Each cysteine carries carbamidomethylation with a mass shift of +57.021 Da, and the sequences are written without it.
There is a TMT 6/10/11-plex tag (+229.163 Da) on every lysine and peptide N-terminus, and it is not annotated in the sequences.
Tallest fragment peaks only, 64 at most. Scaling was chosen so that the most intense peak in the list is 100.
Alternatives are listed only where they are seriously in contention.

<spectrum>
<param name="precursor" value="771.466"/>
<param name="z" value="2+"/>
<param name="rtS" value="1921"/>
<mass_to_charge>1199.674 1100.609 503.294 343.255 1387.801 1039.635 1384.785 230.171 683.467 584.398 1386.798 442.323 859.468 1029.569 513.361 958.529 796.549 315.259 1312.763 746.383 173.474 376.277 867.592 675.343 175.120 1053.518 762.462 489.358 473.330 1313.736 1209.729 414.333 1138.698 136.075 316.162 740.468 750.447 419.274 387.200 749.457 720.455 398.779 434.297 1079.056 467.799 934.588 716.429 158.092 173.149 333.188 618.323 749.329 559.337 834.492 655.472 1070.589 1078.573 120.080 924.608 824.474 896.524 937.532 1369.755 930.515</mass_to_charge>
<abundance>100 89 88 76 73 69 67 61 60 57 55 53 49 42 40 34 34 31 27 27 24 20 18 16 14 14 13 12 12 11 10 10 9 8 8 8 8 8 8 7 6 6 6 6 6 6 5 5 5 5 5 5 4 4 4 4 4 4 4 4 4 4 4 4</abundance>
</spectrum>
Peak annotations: 175.120 y(1), 333.188 y(3), 503.294 y(5), 618.323 y(6), 675.343 y(7), 746.383 y(8), 859.468 y(9), 958.529 y(10), 1029.569 y(11), 1100.609 y(12), 1199.674 y(13), 343.255 b(1), 442.323 b(2), 513.361 b(3), 584.398 b(4), 683.467 b(5), 796.549 b(6), 867.592 b(7), 924.608 b(8), 1039.635 b(9), 1138.698 b(10), 158.092 y(1)-NH3, 316.162 y(3)-NH3, 387.200 y(4)-NH3, 315.259 a(1), 414.333 a(2), 655.472 a(5), 762.462 precursor-H2O 2+, 230.171 intact tag
Assignment: LVAAVLAGDVAGTR
Certainty: 99%
PTMs: only the fixed ones | Theoretical neutral mass: 1540.9140 Da | Explained intensity: 69% | Bonds covered: 12 of 13 | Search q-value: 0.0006 | Taxon: Chlamydomonas reinhardtii | Measured neutral mass: 1540.917 Da

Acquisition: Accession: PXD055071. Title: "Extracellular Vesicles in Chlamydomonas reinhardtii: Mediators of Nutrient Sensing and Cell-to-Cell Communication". The sample is from Chlamydomonas reinhardtii. Conditions of this sample: material: extracellular vesicles from culture medium. Digest: trypsin. Acquisition details: instrument Orbitrap Fusion, fragmentation HCD.